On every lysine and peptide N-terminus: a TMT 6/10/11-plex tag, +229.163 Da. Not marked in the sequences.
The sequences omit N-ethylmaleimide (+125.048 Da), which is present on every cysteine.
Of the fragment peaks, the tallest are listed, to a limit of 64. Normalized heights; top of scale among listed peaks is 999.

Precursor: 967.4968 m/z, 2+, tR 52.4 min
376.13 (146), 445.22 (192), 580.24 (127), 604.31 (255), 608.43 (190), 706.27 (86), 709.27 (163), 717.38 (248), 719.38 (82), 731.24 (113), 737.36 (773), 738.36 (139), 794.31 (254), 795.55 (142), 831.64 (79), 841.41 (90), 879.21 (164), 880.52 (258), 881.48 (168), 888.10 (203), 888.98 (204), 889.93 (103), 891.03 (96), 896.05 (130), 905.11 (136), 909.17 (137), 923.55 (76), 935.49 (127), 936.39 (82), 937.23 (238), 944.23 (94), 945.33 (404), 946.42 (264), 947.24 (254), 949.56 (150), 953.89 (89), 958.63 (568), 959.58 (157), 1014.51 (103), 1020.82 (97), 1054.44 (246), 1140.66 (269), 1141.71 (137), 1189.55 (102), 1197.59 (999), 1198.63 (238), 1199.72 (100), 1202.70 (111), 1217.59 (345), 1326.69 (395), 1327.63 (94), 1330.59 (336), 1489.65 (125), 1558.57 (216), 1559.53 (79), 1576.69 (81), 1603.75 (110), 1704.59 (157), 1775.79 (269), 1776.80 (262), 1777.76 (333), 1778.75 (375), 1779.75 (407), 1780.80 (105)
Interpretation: TNYEGPYYICK, probability 99%
Modifications: only the fixed ones | Chemical formula: C84[13C]8H134N16[15N]2O25S | Error: +4.8 ppm | Matched intensity: 55% | Protein: C3H1-type domain-containing protein (Zc3h7a, Q3UBH9) | Precursor neutral mass: 1932.979 Da | Residues the ladder does not order: P6-Y7
Annotation: 376.13 (y1+); 604.31 (y2+); 717.38 (y3+); 880.52 (y4+); 1140.66 (y6+); 1197.59 (y7+); 1326.69 (y8+); 1489.65 (y9+); 1603.75 (y10+); 445.22 (b2+); 608.43 (b3+); 737.36 (b4+); 794.31 (b5+); 1054.44 (b7+); 1217.59 (b8+); 1330.59 (b9+); 1558.57 (b10+); 719.38 (b4-H2O+); 580.24 (a3+); 709.27 (a4+); 1189.55 (a8+); 958.63 (p-H2O++); 738.36 (b4+ isotope); 881.48 (y4+ isotope); 1141.71 (y6+ isotope); 1198.63 (y7+ isotope); 1327.63 (y8+ isotope); 1559.53 (b10+ isotope)

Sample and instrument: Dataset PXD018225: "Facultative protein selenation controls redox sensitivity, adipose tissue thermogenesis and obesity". The sample was taken from Mus musculus. Digestion protease: trypsin. Instrument: LTQ Orbitrap Velos, CID. Expect fragment mass errors of up to 0.5 m/z.